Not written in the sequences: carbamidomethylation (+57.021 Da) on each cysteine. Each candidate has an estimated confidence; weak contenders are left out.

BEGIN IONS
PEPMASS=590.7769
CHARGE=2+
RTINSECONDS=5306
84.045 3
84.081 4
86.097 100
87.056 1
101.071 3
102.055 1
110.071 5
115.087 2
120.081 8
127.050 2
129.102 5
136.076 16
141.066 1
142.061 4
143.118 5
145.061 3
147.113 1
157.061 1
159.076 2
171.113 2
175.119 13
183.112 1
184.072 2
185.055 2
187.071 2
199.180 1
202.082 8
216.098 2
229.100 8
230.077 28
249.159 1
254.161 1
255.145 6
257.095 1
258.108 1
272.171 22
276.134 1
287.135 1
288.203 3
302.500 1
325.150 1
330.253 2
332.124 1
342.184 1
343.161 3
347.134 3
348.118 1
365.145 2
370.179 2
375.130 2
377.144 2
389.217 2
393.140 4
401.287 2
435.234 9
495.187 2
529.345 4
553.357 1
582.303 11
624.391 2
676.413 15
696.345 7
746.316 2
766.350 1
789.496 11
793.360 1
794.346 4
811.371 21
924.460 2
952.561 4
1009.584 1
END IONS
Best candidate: GSPEMPFYPR
Certainty: almost certain
PTMs: none
Bond coverage: 5 of 9
Protein's organism: Homo sapiens
Order not shown by the fragments: G1-S2, P3-P6
Identified fragments: y1 at 175.119 | y2 at 272.171 | y3 at 435.234 | y4 at 582.303 | b2 at 145.061 | b7 at 746.316 | y2-H2O at 254.161 | y2-NH3 at 255.145 | b2-H2O at 127.050 | imm E-H2O at 84.045 | imm E at 102.055 | imm F at 120.081 | imm Y at 136.076

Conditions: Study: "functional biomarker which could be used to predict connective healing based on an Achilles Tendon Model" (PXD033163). The material is from Homo sapiens. Recorded for this sample: material: Achilles tendon biopsy; clinical group: acute Achilles tendon rupture; method: C18 nanoLC, Q Exactive HF, data-dependent HCD. The protein sample was treated with trypsin for digestion. The technique used to fragment the peptides was HCD.